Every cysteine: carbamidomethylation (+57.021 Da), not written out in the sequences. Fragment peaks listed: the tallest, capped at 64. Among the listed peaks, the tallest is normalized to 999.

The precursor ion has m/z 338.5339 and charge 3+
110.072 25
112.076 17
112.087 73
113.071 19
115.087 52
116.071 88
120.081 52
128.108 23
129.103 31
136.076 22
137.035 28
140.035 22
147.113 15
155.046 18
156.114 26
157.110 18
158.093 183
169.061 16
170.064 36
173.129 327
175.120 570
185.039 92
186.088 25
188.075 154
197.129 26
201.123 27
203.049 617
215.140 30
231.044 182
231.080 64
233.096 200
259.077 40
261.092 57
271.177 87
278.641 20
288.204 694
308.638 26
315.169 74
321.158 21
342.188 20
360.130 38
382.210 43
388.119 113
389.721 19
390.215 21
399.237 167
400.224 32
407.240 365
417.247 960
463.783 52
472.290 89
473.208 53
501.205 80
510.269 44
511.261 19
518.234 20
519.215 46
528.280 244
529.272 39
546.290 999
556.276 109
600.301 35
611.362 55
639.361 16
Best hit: SLGQRPSLR
Certainty: confident, 99%
PTMs: none; Calculated mass: 1012.5778 Da; Matched intensity: 33%; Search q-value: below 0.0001; Neutral mass: 1012.580 Da
Marked peaks:
* 175.120 = y1
* 288.204 = y2
* 472.290 = y4
* 407.240 = y7(2+)
* 463.783 = y8(2+)
* 201.123 = b2
* 639.361 = b6
* 157.110 = y1-H2O
* 158.093 = y1-NH3
* 271.177 = y2-NH3
* 611.362 = y5-NH3
* 173.129 = a2
* 342.188 = int. GQR
* 112.087 = imm. R-NH3

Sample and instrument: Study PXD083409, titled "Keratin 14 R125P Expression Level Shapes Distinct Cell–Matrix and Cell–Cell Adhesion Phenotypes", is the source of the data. The biological material was derived from Homo sapiens. Recorded for this sample: material: integrin adhesion complexes from keratinocytes; time: 72 h culture; extract: DTBP-crosslinked integrin adhesion complex isolation, in-gel trypsin digestion. Enzyme: trypsin. Measurements were performed with Q Exactive HF as the instrument.